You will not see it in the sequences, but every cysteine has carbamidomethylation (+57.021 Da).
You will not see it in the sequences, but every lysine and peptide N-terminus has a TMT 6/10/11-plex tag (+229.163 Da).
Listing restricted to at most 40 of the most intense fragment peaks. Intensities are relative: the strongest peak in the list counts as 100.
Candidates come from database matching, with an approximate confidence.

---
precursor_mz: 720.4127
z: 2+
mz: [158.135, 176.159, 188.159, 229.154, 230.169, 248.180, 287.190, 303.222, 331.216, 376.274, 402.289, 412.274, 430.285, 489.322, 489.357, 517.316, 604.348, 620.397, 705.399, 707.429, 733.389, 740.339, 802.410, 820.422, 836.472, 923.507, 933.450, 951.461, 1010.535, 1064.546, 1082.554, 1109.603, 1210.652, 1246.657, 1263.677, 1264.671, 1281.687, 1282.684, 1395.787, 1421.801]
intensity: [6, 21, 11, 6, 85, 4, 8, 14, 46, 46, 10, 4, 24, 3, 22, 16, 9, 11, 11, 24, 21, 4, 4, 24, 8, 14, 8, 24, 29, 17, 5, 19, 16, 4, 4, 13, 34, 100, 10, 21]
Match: TVSSESMLK (confident)
Modified residues: only the fixed ones
Calculated monoisotopic mass: 1438.8107 Da
Precursor error: +0.1 ppm
Explained intensity: 65%
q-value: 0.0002
Source protein: Phospholipid-transporting ATPase (NEMVEDRAFT_v1g10129, A7SJW8)
Protein positions: 886-894
Precursor neutral mass: 1438.811 Da
Identified fragments: 230.169 is tag ion; 303.222 is a1; 331.216 is b1; 376.274 is y1; 402.289 is a2; 412.274 is b2-18; 430.285 is b2; 489.322 is a3; 489.357 is y2; 517.316 is b3; 604.348 is b4; 620.397 is y3; 705.399 is a5; 707.429 is y4; 733.389 is b5; 802.410 is b6-18; 820.422 is b6; 836.472 is y5; 923.507 is y6; 933.450 is b7-18; 951.461 is b7; 1010.535 is y7; 1064.546 is b8; 1109.603 is y8

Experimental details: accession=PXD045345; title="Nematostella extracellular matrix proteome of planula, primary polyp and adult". Species sampled: Nematostella vectensis. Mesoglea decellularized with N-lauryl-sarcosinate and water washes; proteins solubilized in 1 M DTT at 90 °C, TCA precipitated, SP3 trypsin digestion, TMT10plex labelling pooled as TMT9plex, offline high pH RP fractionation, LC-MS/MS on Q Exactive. Conditions of this sample: material: decellularized mesoglea (extracellular matrix). Protease for the digest: trypsin. MS/MS acquired on Q Exactive.